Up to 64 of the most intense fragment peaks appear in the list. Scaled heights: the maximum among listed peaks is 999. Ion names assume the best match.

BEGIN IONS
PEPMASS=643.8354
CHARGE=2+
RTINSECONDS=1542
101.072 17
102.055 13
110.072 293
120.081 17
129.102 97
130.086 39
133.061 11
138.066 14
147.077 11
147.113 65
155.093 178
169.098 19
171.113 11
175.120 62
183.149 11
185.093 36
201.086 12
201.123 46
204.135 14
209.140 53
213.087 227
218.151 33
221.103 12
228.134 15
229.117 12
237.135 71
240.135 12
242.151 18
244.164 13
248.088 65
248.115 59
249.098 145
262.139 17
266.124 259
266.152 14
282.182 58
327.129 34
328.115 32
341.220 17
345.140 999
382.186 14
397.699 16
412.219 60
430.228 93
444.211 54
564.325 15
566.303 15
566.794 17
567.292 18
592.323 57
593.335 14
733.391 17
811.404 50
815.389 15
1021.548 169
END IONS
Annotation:
y1+ +K 147.113
y2+ +A 218.151
y4+ +PN(+0.98) 430.228
y5+ +H 567.292
y7+ +PF 811.404
y9+ +PL 1021.548
b2+ +HQ 266.124
y1-H2O+ 129.102
y1-NH3+ 130.086
y2-NH3+ 201.123
y4-H2O+ 412.219
y7-NH3++ 397.699
y10-NH3++ 566.794
b2-H2O+ 248.115
b2-NH3+ 249.098
internal PFH 382.186
internal PLPFH 592.323
imm(Q) 101.072
imm(H) 110.072
imm(F) 120.081
Candidates, best first:
#1 HQPLPFHPN(+0.98)AK (95%)
Calculated mass: 1285.6568 Da; Precursor mass error: -0.4 ppm; Explained intensity: 42%; From protein: DSBA-like thioredoxin domain protein (MXAN_3206, Q1D7G6); Position in protein: 215-225; Organism: Myxococcus xanthus; Order not fixed by the main ion series: H1-Q2, P3-L4, P5-F6, P8-N9

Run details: Species of origin: Myxococcus xanthus DK 1622. Sample details: strain: DK1622 derivative. Proteins were subjected to digestion with trypsin. Acquired on Q Exactive.